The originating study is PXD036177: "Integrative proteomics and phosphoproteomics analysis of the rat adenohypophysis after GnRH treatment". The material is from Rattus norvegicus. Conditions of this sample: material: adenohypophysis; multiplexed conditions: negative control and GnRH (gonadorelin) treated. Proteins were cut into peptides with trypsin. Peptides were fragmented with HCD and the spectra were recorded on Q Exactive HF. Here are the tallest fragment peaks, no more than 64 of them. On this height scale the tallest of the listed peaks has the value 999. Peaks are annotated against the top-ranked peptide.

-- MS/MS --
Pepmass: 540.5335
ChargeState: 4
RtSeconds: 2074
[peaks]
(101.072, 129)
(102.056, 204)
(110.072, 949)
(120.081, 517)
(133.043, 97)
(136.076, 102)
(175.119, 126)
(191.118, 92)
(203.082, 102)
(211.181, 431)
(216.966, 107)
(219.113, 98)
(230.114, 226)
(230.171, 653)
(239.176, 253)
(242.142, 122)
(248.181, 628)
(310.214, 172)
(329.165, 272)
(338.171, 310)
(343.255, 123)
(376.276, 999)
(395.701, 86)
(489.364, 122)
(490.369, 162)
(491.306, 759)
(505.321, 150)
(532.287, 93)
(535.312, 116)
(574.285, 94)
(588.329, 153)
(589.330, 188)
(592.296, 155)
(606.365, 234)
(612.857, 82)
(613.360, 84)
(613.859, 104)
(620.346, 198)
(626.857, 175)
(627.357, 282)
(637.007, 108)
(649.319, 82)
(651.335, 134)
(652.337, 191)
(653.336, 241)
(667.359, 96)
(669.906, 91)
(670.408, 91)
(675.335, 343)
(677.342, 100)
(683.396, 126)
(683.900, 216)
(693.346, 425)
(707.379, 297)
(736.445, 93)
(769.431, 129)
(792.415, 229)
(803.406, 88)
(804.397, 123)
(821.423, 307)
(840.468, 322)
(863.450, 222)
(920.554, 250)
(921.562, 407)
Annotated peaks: 376.276 y1, 491.306 y2, 620.346 y3, 707.379 y4, 821.423 y5, 592.296 b3, 693.346 b4, 792.415 b5, 863.450 b6, 803.406 y5-H2O, 804.397 y5-NH3, 574.285 b3-H2O, 675.335 b4-H2O, 101.072 Imm-Q, 102.056 Imm-E, 120.081 Imm-F, 133.043 Imm-C(cam), 230.171 tag ion
Assignment: [TMT6plex]-TC[Carbamidomethyl]TTVAFTQVNSEDK[TMT6plex]
ID confidence: 0.99
Modified residues: a TMT 6/10/11-plex tag on the N-terminus, carbamidomethylation on C2 and a TMT 6/10/11-plex tag on K15 | Molecular formula: C86[13C]8H153N21[15N]2O32S | Calculated mass: 2158.0982 Da | Precursor error: +3.1 ppm | Matched intensity: 40% | Backbone bonds with an ion: 9 of 14 | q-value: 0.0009 | Observed mass: 2158.105 Da | Stretches of unproven order: T1-T3, F7-V10